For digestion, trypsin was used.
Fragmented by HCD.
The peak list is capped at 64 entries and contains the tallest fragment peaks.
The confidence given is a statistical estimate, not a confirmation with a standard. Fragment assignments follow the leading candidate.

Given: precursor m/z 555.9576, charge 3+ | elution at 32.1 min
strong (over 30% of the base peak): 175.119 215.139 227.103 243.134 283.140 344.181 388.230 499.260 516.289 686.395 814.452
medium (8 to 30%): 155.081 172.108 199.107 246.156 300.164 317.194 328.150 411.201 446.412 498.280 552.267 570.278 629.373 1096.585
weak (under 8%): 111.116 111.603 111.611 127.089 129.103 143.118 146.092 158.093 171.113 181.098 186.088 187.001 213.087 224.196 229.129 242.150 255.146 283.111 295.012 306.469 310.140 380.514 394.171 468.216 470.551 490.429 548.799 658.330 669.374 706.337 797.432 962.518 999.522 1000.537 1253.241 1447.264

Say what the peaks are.
175.12 is y1+ | 246.16 is y2+ | 317.19 is y3+ | 388.23 is y4+ | 516.29 is y5+ | 629.37 is y6+ | 686.40 is y7+ | 814.45 is y8+ | 1096.59 is y11+ | 548.80 is y11++ | 243.13 is b2+ | 344.18 is b3+ | 570.28 is b5+ | 158.09 is y1-NH3+ | 229.13 is y2-NH3+ | 300.16 is y3-NH3+ | 499.26 is y5-NH3+ | 669.37 is y7-NH3+ | 797.43 is y8-NH3+ | 552.27 is b5-H2O+ | 706.34 is b7-H2O+ | 215.14 is a2+ | 143.12 is internal GL-CO | 155.08 is internal PG | 171.11 is internal GL | 181.10 is internal TP-H2O | 186.09 is internal GQ | 199.11 is internal TP | 227.10 is internal PE | 242.15 is internal LQ | 283.14 is internal PGQ | 310.14 is internal ETP-H2O | 328.15 is internal ETP | 411.20 is internal PGQQ

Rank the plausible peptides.
LETPEPGQQGLQAAAR
Est. probability: 99%